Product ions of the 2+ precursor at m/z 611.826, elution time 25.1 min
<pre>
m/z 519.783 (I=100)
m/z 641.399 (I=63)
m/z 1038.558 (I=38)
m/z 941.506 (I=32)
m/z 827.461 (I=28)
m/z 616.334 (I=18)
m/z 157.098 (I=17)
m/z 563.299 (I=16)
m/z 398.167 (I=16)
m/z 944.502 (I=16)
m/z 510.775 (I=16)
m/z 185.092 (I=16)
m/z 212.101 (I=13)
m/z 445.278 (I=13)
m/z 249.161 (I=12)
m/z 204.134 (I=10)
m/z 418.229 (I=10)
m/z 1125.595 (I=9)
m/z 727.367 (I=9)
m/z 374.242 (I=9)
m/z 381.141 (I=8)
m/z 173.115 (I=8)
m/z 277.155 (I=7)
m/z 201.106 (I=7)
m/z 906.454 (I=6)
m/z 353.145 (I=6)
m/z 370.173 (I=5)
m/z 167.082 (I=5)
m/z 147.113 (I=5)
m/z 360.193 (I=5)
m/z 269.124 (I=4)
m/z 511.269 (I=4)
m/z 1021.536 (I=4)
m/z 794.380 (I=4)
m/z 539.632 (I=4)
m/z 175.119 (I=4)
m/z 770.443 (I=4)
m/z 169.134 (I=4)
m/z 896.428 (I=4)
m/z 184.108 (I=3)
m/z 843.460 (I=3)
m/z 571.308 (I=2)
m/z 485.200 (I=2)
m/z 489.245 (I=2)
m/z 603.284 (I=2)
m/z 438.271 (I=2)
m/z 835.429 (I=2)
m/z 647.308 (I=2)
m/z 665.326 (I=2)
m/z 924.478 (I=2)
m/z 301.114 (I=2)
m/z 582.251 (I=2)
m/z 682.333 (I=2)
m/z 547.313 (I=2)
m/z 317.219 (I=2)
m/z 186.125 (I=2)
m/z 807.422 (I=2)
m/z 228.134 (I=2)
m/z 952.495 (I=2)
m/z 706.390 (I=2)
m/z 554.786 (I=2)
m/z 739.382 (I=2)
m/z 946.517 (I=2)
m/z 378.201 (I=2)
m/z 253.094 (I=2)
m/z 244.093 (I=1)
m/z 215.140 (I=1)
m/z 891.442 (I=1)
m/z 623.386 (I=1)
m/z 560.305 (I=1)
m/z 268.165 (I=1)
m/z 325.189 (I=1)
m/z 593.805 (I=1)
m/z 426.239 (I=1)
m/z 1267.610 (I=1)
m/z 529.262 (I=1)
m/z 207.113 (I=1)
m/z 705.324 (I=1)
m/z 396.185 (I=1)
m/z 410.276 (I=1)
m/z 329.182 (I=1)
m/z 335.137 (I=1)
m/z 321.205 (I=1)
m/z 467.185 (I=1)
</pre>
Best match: PSPNGEPVAGLGK, probability 99%
Mods: none
Formula: C53H87N15O18
Share of listed intensity explained: 70%
Cleavages seen: 11 of 12
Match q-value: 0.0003
Peaks accounted for: y1 at 147.11; y2 at 204.13; y3 at 317.22; y4 at 374.24; y5 at 445.28; y7 at 641.40; y7 2+ at 321.21; y8 at 770.44; y9 at 827.46; y10 at 941.51; y11 at 1038.56; y11 2+ at 519.78; y12 at 1125.60; y12 2+ at 563.30; b2 at 185.09; b4 at 396.19; b6 at 582.25; y2-H2O at 186.13; y10-NH3 at 924.48; y11-NH3 at 1021.54; y11-H2O 2+ at 510.78; y11-NH3 2+ at 511.27; y12-NH3 2+ at 554.79; b2-H2O at 167.08; a2 at 157.10; internal PN-CO at 184.11; internal PN at 212.10; internal VAG at 228.13; internal PVA at 268.17; internal PNG at 269.12; internal NGE at 301.11; internal PVAG at 325.19; internal PNGE at 398.17; internal PVAGL at 438.27

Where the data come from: organism=Arabidopsis thaliana. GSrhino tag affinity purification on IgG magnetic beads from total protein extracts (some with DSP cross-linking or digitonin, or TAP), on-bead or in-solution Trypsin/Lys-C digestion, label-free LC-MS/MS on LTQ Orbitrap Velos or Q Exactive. Protein cleavage by trypsin.